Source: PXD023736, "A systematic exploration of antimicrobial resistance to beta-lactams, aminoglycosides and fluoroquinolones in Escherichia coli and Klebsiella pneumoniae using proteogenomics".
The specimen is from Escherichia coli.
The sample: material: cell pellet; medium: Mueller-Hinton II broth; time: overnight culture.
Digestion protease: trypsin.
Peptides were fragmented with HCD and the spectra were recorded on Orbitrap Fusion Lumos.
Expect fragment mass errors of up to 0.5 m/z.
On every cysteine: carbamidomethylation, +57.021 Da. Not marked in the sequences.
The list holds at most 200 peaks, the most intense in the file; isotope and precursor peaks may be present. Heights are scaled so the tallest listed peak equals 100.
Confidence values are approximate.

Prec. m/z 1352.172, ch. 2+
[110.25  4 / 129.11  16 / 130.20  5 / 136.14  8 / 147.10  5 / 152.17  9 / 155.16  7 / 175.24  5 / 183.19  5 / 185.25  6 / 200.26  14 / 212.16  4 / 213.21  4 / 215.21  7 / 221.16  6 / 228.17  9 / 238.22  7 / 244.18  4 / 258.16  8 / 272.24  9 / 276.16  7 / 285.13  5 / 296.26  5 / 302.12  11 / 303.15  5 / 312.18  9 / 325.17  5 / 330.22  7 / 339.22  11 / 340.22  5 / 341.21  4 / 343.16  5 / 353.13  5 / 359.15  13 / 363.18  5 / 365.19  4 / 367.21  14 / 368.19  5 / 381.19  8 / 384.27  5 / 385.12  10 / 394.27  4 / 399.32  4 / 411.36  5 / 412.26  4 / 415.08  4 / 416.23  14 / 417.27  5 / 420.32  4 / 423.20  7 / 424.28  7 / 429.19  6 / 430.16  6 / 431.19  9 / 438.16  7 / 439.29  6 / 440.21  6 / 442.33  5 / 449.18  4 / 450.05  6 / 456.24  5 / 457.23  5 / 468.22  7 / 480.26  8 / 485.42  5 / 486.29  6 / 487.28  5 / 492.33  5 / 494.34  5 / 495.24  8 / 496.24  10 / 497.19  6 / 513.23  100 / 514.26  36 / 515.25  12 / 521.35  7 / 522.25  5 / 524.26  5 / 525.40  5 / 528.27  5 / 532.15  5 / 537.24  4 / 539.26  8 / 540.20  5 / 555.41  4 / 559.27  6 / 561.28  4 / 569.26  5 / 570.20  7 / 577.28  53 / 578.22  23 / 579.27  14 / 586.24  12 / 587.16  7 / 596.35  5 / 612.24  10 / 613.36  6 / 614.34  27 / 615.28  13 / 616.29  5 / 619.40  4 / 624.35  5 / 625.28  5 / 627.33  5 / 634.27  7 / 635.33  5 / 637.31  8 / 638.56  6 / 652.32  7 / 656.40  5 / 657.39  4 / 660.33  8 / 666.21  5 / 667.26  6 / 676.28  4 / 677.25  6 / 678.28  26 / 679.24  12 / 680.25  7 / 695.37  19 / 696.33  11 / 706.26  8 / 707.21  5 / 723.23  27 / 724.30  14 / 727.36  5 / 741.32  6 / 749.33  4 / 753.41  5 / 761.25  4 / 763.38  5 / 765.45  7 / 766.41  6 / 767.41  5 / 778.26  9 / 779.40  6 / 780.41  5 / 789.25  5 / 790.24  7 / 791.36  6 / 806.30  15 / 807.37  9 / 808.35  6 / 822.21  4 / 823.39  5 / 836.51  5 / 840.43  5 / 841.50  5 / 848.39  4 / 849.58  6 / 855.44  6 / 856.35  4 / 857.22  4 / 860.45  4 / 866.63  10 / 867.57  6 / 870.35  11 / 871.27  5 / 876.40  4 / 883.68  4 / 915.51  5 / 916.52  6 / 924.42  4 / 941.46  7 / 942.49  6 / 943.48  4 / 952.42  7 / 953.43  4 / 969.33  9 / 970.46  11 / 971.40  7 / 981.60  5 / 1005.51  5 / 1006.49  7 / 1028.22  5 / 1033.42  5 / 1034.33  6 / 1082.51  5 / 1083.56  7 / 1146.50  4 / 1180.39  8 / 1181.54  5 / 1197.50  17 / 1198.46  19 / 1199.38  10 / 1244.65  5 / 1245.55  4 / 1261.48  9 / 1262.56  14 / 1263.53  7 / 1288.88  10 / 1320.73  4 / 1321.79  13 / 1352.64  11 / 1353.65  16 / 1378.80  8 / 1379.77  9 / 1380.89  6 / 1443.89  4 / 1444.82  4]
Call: NIDNEHM[Oxidation]YLDPIKVTLLTPGM[Oxidation]EK, probability 0.99
Matched intensity: 21%
Bond coverage: 14 of 22
Protein's organism: Escherichia coli
Peaks accounted for:
147.10,y(1)
276.16,y(2)
423.20,y(3)
480.26,y(4)
577.28,y(5)
678.28,y(6)
228.17,b(2)
343.16,b(3)
586.24,b(5)
723.23,b(6)
870.35,b(7)
1033.42,b(8)
1146.50,b(9)
1261.48,b(10)
129.11,y(1)-H2O
660.33,y(6)-H2O
325.17,b(3)-H2O
569.26,b(5)-NH3
706.26,b(6)-NH3
200.26,a(2)
429.19,a(4)
695.37,a(6)
136.14,imm Y
578.22,y(5) 13C
679.24,y(6) 13C
724.30,b(6) 13C
871.27,b(7) 13C